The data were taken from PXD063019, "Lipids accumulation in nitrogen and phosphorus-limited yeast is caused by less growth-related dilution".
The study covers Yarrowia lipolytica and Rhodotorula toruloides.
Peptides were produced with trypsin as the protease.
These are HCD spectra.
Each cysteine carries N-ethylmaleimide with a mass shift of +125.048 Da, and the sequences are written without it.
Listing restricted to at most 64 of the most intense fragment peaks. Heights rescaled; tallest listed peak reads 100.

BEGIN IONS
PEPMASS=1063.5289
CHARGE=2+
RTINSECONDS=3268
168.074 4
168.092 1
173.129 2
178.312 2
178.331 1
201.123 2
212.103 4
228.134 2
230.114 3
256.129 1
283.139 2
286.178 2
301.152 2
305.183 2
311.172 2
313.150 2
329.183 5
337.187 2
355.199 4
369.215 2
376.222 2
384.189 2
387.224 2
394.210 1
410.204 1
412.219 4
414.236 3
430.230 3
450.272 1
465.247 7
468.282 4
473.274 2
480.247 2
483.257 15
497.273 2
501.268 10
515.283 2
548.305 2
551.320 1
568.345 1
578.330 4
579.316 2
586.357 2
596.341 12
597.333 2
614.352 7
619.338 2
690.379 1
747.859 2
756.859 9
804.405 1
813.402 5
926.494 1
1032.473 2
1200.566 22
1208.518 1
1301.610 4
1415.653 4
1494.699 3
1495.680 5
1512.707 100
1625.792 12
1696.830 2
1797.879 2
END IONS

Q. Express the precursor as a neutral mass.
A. It is 2125.043 Da, since (m/z − 1.00728) × 2 gives that value.

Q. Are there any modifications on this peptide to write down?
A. No.

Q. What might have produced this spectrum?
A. TVQTALPNTPACNAATAASAK
Assignment confidence: high

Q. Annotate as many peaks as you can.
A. 1512.707 [y15+]; 1200.566 [y12+]; 483.257 [b5-H2O+]; 596.341 [b6-H2O+]; 1625.792 [y16+]; 501.268 [b5+]; 756.859 [y15++]; 614.352 [b6+]; 813.402 [y16++]; 329.183 [b3+]; 1495.680 [y15-NH3+]; 1301.610 [y13+]; 1415.653 [y14+]; 212.103 [int(PN)]; 412.219 [b4-H2O+]; 1494.699 [y15-H2O+]; 430.230 [b4+]; 230.114 [int(QT)]; 414.236 [int(QTAL)]; 1696.830 [y17+]; 313.150 [int(PNT)]; 301.152 [int(QTA)]; 286.178 [int(TAL)]; 747.859 [y15-H2O++]; 173.129 [a2+]; 1032.473 [y10+]; 283.139 [int(QTA-H2O)]; 473.274 [a5+]; 619.338 [y7+]; 201.123 [b2+]; 228.134 [int(VQ)]; 376.222 [y4+]; 311.172 [b3-H2O+]; 305.183 [y3+]; 1797.879 [y18+]; 586.357 [a6+]; 597.333 [b6-NH3+]; 384.189 [int(NTPA)]; 548.305 [y6+]; 926.494 [b9+]; 410.204 [int(PNTP)]; 804.405 [y16-H2O++]; 690.379 [y8+]

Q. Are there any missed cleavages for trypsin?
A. It has none.

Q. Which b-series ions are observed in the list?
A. b2, b3, b4, b5, b6 and b9.